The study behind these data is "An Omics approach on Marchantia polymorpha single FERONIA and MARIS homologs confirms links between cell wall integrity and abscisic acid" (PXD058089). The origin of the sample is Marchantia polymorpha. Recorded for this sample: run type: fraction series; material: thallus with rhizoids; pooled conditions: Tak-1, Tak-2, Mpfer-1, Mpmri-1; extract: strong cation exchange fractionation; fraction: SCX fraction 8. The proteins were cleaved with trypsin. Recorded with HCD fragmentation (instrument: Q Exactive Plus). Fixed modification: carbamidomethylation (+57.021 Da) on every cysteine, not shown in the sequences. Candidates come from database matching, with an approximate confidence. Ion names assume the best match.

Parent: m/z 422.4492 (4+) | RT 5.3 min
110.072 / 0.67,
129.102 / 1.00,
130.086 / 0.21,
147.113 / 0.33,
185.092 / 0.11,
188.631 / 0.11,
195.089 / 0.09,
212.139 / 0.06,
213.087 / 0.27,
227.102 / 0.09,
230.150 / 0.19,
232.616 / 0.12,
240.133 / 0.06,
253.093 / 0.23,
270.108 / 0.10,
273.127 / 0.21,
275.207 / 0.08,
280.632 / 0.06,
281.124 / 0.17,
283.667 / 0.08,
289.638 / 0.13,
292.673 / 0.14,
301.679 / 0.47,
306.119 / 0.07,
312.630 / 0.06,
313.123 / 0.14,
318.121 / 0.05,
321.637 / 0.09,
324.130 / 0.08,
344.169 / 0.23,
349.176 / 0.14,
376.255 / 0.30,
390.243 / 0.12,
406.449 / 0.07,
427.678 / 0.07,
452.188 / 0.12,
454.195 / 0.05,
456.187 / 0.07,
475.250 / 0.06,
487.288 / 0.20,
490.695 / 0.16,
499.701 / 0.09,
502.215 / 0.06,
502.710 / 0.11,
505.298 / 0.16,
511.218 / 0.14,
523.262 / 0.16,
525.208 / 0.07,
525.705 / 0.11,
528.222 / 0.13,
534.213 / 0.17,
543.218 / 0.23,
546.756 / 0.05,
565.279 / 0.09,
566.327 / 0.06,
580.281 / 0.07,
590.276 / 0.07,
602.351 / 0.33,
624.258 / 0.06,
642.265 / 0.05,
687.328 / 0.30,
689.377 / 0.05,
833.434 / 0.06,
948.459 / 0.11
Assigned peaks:
ion	m/z
y1 +K	147.11
y2 +K	275.21
y3 +T	376.26
y3²⁺	188.63
y4 +E	505.30
y5 +P	602.35
y5²⁺	301.68
y6 +S	689.38
y8 +GS	833.43
y9 +D	948.46
y10²⁺ +P	523.26
y10³⁺	349.18
y11²⁺ +N	580.28
b2 +HD	253.09
b4 +M[Oxidation]K	528.22
b5 +N	642.27
b5²⁺	321.64
b7²⁺ +PD	427.68
b8²⁺ +G	456.19
b9²⁺ +S	499.70
b10²⁺ +S	543.22
y1-H2O	129.10
y1-NH3	130.09
y4-H2O	487.29
y5-H2O²⁺	292.67
b5-H2O	624.26
b5-H2O²⁺	312.63
b5-NH3²⁺	313.12
b9-H2O²⁺	490.70
b10-H2O²⁺	534.21
precursor-CH4SO⁴⁺	406.45
int SP	185.09
int TK-H2O	212.14
int PD	213.09
int PE	227.10
int TK	230.15
int PDG	270.11
immonium H	110.07
Top candidate: HDM[Oxidation]KNPDGSSPETKK (99%)
Modifications: oxidation on M3 | Error: -0.1 ppm | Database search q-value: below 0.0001 | Measured neutral mass: 1685.768 Da | Order not shown by the fragments: H1-D2, M3-K4